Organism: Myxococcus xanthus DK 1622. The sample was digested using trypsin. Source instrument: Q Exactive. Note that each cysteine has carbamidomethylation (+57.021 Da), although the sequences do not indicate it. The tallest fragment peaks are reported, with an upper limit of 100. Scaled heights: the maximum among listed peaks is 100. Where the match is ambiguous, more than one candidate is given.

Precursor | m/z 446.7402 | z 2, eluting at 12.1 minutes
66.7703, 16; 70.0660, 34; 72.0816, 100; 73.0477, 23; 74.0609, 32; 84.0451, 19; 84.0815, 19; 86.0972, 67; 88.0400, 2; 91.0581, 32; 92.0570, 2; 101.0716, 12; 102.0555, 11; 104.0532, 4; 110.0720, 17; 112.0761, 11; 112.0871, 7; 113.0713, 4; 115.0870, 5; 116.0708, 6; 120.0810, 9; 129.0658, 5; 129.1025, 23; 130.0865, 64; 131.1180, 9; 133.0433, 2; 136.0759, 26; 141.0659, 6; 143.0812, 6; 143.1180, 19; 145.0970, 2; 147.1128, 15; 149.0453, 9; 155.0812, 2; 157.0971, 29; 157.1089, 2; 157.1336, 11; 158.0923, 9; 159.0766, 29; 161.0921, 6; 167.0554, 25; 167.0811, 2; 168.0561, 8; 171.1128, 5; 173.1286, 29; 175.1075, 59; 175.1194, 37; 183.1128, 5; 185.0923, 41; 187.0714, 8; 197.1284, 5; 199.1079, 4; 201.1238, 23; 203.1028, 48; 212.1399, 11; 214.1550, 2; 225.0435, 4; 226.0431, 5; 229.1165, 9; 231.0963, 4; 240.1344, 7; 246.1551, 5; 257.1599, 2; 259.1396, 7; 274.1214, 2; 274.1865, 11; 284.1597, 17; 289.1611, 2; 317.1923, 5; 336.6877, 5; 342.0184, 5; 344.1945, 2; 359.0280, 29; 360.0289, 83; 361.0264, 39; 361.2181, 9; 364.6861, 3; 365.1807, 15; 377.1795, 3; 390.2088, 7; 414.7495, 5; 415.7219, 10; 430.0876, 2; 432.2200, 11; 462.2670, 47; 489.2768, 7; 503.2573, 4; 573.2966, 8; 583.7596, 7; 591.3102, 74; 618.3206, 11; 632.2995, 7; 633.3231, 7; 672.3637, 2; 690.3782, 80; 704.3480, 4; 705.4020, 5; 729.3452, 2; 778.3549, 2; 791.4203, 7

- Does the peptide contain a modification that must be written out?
  Nope.

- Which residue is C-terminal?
  That is arginine (R).

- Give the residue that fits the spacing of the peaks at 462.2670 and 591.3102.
  The gap amounts to 129.0432; the matching residue is glutamate (E) at residue mass 129.0426.

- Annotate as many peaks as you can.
  y1 = 175.1194; y2 = 274.1865; y3 = 361.2181; y4 = 462.2670; y5 = 591.3102; y6 = 690.3782; y7 = 791.4203; b2 = 203.1028; y1-H2O = 157.1089; y1-NH3 = 158.0923; y2-NH3 = 257.1599; y3-NH3 = 344.1945; y5-H2O = 573.2966; y6-H2O = 672.3637; y6-H2O++ = 336.6877; b2-H2O = 185.0923; b3-H2O = 284.1597; a1 = 74.0609; a2 = 175.1075; Imm-V = 72.0816; Imm-E-H2O = 84.0451; Imm-E = 102.0555; Imm-R-NH3 = 112.0871

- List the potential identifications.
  {"TTVETSVR": 0.99}

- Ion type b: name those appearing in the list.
  b2.

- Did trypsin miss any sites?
  Missed sites: 0.

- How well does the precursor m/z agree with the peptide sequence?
  Theoretical m/z = 446.7404, thus error = -0.4 ppm.

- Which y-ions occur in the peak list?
  y1, y2, y3, y4, y5, y6 and y7.